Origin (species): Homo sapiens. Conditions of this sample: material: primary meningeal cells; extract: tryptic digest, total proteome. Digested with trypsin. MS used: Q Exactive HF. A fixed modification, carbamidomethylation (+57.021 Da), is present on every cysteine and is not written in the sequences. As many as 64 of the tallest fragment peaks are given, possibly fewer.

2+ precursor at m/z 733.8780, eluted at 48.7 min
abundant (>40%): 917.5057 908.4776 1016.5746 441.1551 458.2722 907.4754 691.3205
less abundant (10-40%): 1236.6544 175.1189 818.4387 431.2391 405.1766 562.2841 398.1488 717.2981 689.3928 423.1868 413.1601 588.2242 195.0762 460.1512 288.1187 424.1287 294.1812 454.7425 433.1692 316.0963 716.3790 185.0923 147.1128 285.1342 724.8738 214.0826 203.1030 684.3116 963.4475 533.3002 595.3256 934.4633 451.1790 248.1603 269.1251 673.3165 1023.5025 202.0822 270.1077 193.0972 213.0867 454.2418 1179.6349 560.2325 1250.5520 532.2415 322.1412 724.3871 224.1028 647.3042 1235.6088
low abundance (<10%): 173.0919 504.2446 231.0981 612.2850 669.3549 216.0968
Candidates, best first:
1. ETGYVVERPSTTK: 0.99
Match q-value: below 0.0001
Neutral mass: 1465.741 Da
Peak identities: 147.11 (y1), 203.10 (a2), 213.09 (b2-H2O), 231.10 (b2), 248.16 (y2), 270.11 (b3-H2O), 288.12 (b3), 322.14 (int TGY), 423.19 (a4), 433.17 (b4-H2O), 451.18 (b4), 532.24 (b5-H2O), 669.35 (y12++), 689.39 (y6), 724.87 (p-H2O++), 818.44 (y7), 917.51 (y8), 934.46 (b8), 1016.57 (y9), 1179.63 (y10), 1236.65 (y11)